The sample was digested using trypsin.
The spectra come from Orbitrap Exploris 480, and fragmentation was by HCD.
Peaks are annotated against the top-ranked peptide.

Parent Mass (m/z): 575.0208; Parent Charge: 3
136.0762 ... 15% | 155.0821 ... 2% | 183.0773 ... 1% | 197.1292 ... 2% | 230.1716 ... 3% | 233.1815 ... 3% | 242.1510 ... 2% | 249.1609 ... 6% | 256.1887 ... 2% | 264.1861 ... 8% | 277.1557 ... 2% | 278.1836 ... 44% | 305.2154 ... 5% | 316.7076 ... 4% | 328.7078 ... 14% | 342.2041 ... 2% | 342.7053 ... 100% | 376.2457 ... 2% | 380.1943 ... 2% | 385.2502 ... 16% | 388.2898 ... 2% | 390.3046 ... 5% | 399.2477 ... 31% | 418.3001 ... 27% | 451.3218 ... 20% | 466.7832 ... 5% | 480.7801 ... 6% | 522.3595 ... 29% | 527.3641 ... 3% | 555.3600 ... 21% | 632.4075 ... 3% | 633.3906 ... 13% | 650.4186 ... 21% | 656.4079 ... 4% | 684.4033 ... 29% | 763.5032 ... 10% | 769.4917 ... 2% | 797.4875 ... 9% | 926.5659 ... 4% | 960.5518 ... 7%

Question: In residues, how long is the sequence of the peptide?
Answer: Residue count: 9.

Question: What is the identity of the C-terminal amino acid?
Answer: It is lysine (K).

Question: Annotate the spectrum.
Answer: imm(Y) (136.0762), int IQ (242.1510), int IY-CO (249.1609), int IY (277.1557), b2 2+ (278.1836), tag ion (305.2154), b3 2+ (342.7053), int HEI (380.1943), a1 (390.3046), b4 2+ (399.2477), b1 (418.3001), y1 (451.3218), b5 2+ (480.7801), y2 (522.3595), a2 (527.3641), b2 (555.3600), y3-H2O (632.4075), y3-NH3 (633.3906), y3 (650.4186), a3 (656.4079), b3 (684.4033), y4 (763.5032), a4 (769.4917), b4 (797.4875), y5 (926.5659), b5 (960.5518)

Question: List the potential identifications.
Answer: (tmtpro)-LHEIYIQAK(tmtpro) (99%)

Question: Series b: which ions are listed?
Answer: b1, b2, b3, b4 and b5.